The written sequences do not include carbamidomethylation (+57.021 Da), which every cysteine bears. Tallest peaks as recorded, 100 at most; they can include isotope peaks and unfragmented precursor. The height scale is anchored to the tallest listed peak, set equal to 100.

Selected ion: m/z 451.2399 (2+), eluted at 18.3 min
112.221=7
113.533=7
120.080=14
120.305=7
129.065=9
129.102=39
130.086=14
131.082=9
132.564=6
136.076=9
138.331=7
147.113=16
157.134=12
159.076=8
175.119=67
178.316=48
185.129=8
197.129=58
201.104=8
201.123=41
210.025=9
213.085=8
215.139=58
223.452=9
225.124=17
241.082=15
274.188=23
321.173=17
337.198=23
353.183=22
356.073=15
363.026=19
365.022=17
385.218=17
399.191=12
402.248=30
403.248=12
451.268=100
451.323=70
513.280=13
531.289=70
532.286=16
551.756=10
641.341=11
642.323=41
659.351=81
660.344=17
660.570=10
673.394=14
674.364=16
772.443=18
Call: ELQEQVR [very strong, 99%]
Mods: none
Theoretical neutral mass: 900.4665 Da
Matched intensity: 41%
Cleavages seen: 6 of 6
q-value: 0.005
Order not fixed by the main ion series: none
Fragment ions: {"175.12": "y1", "274.19": "y2", "402.25": "y3", "531.29": "y4", "659.35": "y5", "772.44": "y6", "385.22": "y3-17", "513.28": "y4-18", "641.34": "y5-18", "642.32": "y5-17", "321.17": "y5-18^2+", "225.12": "b2-18", "353.18": "b3-18", "215.14": "a2", "403.25": "y3 M+1"}

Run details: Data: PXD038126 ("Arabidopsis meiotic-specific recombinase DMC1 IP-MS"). Organism of origin: Arabidopsis thaliana. Conditions of this sample: treatment: anti-FLAG immunoprecipitation. Protein cleavage by trypsin. Setup: Orbitrap Fusion Lumos, HCD.